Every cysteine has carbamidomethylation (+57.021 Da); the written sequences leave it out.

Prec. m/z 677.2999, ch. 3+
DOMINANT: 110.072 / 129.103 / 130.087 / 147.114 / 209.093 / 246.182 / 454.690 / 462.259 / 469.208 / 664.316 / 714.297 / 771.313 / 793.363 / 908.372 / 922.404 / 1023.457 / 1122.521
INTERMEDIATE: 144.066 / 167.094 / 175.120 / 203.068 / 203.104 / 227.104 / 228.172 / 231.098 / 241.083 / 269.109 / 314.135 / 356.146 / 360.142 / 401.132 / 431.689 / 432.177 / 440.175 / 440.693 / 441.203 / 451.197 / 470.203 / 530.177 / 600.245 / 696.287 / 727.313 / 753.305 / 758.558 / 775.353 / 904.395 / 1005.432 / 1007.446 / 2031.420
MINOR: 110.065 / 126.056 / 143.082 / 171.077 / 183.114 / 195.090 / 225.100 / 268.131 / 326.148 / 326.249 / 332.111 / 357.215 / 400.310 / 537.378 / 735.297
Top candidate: (ac)-TTSHMNGHVTEESDSEVK - 99%
Molecular formula: C81H128N24O35S
Precursor error: +4.1 ppm
Explained intensity: 86%
Bonds covered: 14 of 17
Observed mass: 2028.878 Da
Residues the ladder does not order: T2-H4, S15-E16
Annotated peaks:
m/z 147.114: y1
m/z 246.182: y2
m/z 462.259: y4
m/z 664.316: y6
m/z 793.363: y7
m/z 922.404: y8
m/z 1023.457: y9
m/z 1122.521: y10
m/z 144.066: b1
m/z 469.208: b4
m/z 600.245: b5
m/z 714.297: b6
m/z 771.313: b7
m/z 908.372: b8
m/z 454.690: b8++
m/z 1007.446: b9
m/z 727.313: b13++
m/z 129.103: y1-H2O
m/z 130.087: y1-NH3
m/z 228.172: y2-H2O
m/z 357.215: y3-H2O
m/z 775.353: y7-H2O
m/z 904.395: y8-H2O
m/z 227.104: b2-H2O
m/z 314.135: b3-H2O
m/z 451.197: b4-H2O
m/z 696.287: b6-H2O
m/z 753.305: b7-H2O
m/z 167.094: GH-CO internal
m/z 195.090: GH internal
m/z 203.068: SD internal
m/z 203.104: TE-CO internal
m/z 225.100: SH internal
m/z 231.098: TE internal
m/z 269.109: HM internal
m/z 326.148: TSH internal
m/z 332.111: ESD internal
m/z 360.142: TEE internal
m/z 440.175: HMNG internal
m/z 110.072: H immonium

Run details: This sample is of Homo sapiens origin. Cleaved with trypsin. The method of fragmentation was HCD.